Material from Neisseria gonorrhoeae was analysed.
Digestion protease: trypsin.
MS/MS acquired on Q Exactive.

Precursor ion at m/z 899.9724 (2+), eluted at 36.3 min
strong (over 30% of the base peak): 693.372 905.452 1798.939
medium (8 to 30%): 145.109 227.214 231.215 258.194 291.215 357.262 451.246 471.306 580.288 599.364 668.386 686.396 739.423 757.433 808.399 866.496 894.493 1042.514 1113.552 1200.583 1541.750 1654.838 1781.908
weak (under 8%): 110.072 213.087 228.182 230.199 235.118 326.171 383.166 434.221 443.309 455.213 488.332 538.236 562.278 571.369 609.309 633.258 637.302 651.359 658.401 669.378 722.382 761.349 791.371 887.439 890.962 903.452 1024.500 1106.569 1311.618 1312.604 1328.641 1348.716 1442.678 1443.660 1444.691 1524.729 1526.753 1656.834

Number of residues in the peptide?
Peptide length = 13 residues.

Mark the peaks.
ion	m/z
y1	291.215
y2	451.246
y3	580.288
y4	693.372
y5	808.399
y6	905.452
y7	1042.514
y8	1113.552
y9	1200.583
y10	1328.641
y11	1442.678
y12	1541.750
b1	258.194
b2	357.262
b3	471.306
b4	599.364
b5	686.396
b6	757.433
b7	894.493
b9	1106.569
y2-17	434.221
y3-18	562.278
y5-17	791.371
y6-18	887.439
y7-18	1024.500
y10-17	1311.618
y12-17	1524.729
b5-18	668.386
b6-18	739.423
a1	230.199
a3	443.309
a4	571.369
a5	658.401
a7	866.496
precursor-18^2	890.962
precursor	1798.939
int. PD	213.087
int. HP	235.118
int. PDL	326.171
int. PDLE	455.213
imm(H)	110.072
whole tag	145.109

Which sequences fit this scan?
[iTRAQ4plex]-IVNQSAHPDLEC[Carbamidomethyl]K[iTRAQ4plex], probability 99%

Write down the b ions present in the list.
b1, b2, b3, b4, b5, b6, b7 and b9.